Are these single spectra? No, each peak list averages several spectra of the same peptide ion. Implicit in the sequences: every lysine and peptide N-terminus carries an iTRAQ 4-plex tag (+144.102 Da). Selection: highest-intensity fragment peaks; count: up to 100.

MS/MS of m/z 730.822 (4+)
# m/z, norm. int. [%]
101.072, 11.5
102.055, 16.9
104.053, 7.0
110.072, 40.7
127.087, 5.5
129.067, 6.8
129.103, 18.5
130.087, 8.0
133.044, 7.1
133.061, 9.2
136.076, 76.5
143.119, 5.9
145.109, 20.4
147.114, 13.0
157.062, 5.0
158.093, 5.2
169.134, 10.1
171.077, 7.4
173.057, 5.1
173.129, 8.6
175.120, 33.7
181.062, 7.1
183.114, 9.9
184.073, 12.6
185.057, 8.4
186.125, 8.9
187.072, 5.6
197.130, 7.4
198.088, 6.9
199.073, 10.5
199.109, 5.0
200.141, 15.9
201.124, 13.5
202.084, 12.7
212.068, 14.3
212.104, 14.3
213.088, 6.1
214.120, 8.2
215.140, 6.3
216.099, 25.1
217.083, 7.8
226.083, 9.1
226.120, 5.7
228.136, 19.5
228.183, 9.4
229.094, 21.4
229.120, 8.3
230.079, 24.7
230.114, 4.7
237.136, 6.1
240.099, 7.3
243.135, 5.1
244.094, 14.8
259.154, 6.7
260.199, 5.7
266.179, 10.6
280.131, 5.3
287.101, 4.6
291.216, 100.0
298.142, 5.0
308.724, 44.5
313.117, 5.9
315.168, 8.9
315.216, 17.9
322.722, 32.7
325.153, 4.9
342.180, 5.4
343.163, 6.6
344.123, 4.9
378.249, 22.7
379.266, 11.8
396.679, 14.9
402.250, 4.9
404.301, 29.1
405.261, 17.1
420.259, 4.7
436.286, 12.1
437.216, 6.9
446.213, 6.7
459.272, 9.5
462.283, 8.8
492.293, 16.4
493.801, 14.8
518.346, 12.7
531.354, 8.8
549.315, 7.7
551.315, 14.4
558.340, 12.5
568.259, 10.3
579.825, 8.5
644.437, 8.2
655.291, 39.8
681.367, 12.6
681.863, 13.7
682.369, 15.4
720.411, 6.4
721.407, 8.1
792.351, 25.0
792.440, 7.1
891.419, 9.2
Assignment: KNILNDDGSS(ph)DGNDTDVHSMFDR
Confidence: 0.55
Not ruled out: KNILNDDGS(ph)SDGNDTDVHSMFDR (0.35); KNILNDDGSSDGNDT(ph)DVHSMFDR (0.10)
Annotation under the best match: 104.053 is immonium M | 110.072 is immonium H | 145.109 is cleaved tag | 158.093 is y1-NH3 | 175.120 is y1 | 266.179 is b2^2 | 287.101 is internal DGN | 322.722 is b3^2 | 343.163 is internal LND | 379.266 is b4^2 | 396.679 is y6^2 | 436.286 is b5^2 | 437.216 is y3 | 446.213 is y7^2 | 493.801 is b6^2 | 531.354 is b2 | 551.315 is b7^2 | 568.259 is y4 | 579.825 is b8^2 | 644.437 is b3 | 655.291 is y5 | 792.351 is y6 | 891.419 is y7

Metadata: Source organism: Plasmodium falciparum. The spectra were recorded with HCD fragmentation.